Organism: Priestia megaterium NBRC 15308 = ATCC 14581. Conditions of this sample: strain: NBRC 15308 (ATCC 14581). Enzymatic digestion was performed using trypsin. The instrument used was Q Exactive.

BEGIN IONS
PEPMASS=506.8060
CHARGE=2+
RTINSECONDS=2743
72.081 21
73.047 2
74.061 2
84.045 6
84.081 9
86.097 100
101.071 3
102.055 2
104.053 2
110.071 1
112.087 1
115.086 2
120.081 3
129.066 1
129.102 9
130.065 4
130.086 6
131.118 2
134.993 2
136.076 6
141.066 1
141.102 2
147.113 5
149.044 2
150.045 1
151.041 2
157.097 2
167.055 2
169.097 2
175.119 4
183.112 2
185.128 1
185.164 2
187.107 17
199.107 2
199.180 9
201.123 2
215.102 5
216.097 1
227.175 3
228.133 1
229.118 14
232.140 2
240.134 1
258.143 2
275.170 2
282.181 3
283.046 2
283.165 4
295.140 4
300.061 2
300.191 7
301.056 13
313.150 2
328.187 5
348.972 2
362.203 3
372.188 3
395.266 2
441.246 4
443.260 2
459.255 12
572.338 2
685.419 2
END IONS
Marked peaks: y1 = 147.113 | y2 = 275.170 | y3 = 362.203 | y4 = 459.255 | y5 = 572.338 | y6 = 685.419 | b2 = 229.118 | b3 = 328.187 | y1-H2O = 129.102 | y1-NH3 = 130.086 | y2-NH3 = 258.143 | y4-H2O = 441.246 | a2 = 201.123 | a3 = 300.191 | int. DV-CO = 187.107 | int. LL-CO = 199.180 | int. DV = 215.102 | int. SQ = 216.097 | int. LL = 227.175 | int. PSQ-H2O = 295.140 | int. PSQ = 313.150 | imm V = 72.081 | imm Q-NH3 = 84.045 | imm K-NH3 = 84.081 | imm L/I = 86.097 | imm Q = 101.071
Ranked matches:
* IDVLLPSQK - 99%
Mods: none
Elemental formula: C46H81N11O14
Theoretical neutral mass: 1011.5964 Da
Error: +1.0 ppm
Neutral mass: 1011.597 Da